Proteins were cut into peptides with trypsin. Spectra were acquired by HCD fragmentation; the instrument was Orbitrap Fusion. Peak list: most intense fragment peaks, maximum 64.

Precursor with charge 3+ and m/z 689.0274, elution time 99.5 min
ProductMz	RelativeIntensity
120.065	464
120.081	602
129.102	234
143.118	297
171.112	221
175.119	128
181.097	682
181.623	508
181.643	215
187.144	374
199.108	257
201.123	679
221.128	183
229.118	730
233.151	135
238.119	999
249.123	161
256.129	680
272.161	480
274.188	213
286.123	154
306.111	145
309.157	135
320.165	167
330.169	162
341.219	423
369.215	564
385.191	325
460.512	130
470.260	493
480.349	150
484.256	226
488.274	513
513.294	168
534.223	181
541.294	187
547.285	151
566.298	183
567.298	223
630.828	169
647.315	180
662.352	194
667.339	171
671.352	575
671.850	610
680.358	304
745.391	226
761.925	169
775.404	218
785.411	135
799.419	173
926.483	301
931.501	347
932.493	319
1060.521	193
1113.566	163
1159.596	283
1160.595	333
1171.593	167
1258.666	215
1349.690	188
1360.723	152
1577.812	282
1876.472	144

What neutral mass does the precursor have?
2064.060 Da = 3 × (m/z − 1.00728).

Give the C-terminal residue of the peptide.
T (threonine).

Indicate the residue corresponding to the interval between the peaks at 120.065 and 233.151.
That is a gap of 113.086, so it matches leucine or isoleucine (L/I) (residue mass 113.084).

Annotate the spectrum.
120.065,y1
120.081,Imm-F
201.123,a2
229.118,b2
233.151,y2
238.119,int(PTG-H2O)
256.129,int(PTG)
272.161,y3-H2O
286.123,int(PGM)
320.165,int(TFA)
330.169,b3
369.215,int(PTGL)
385.191,int(PGMV)
470.260,y5-H2O
488.274,y5
534.223,b5
541.294,y6-H2O
647.315,b6
671.352,b13-H2O++
671.850,b13-NH3++
680.358,b13++
745.391,b14-NH3++
775.404,b7
1060.521,b10
1159.596,b11
1160.595,b11 13C
1258.666,b12
1577.812,b15

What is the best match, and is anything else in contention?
{"VETGM[Oxidation]IKPGMVVTFAPTGLT": "99%"}